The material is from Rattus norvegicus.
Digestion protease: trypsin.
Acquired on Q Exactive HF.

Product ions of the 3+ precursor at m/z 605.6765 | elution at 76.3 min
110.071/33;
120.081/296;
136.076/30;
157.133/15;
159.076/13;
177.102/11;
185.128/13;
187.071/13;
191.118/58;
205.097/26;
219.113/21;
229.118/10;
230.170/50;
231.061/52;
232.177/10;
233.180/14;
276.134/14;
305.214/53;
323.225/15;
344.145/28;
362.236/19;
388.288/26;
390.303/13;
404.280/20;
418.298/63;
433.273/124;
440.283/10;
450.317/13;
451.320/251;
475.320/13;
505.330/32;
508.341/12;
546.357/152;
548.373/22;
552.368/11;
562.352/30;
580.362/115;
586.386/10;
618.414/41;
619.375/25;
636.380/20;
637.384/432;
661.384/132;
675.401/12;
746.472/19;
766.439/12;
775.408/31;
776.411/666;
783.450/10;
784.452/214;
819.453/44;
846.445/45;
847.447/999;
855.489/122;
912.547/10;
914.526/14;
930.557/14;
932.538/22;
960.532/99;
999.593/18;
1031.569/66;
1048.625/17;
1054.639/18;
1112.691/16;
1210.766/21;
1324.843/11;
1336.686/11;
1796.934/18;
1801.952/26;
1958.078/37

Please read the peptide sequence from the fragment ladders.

Precursor m/z 605.6765 at 3+ works out to 1814.008 Da neutral mass.

From the C-terminus, the y series, with water plus one proton (19.018) as its origin:
y1 451.320: +432.302 = K(+304.21)
y2 580.362: +129.042 = E
y3 637.384: +57.022 = G
y4 784.452: +147.068 = F
y5 855.489: +71.037 = A
Last y ion to MH+: 959.53 = a stretch that the mass alone does not identify

The b-ion series, read from the N-terminus, with a start of 1.007 (one proton):
b1 362.236: +361.229 = G with the terminal +304.21
b2 433.273: +71.037 = A
b3 546.357: +113.084 = L/I
b4 661.384: +115.027 = D
b5 776.411: +115.027 = D
b6 847.447: +71.036 = A
b7 960.532: +113.085 = L/I
b8 1031.569: +71.037 = A

Matched peptide: (tmtpro)-GALDDAIAFGEK(tmtpro). Calculated mass: 1814.007 Da. The steps do not tell L from I, so the letters chosen there are not shown by the ladders.

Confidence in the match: firm
Annotated peaks: b6 = 847.447; b5 = 776.411; y3 = 637.384; immonium F = 120.081; y1 = 451.320; y4 = 784.452; b3 = 546.357; b4 = 661.384; b2 = 433.273; y5 = 855.489; y2 = 580.362; b7 = 960.532; b8 = 1031.569; AF-28 internal = 191.118; cleaved tag = 305.214; DD internal = 231.061; a6 = 819.453; y2-18 = 562.352; LDD internal = 344.145; FG internal = 205.097; y3-18 = 619.375; a7 = 932.538; AF internal = 219.113; b1 = 362.236; AL-28 internal = 157.133; AFG internal = 276.134; DA-28 internal = 159.076; AL internal = 185.128; DA internal = 187.071; y4-18 = 766.439; FG-28 internal = 177.102; LD internal = 229.118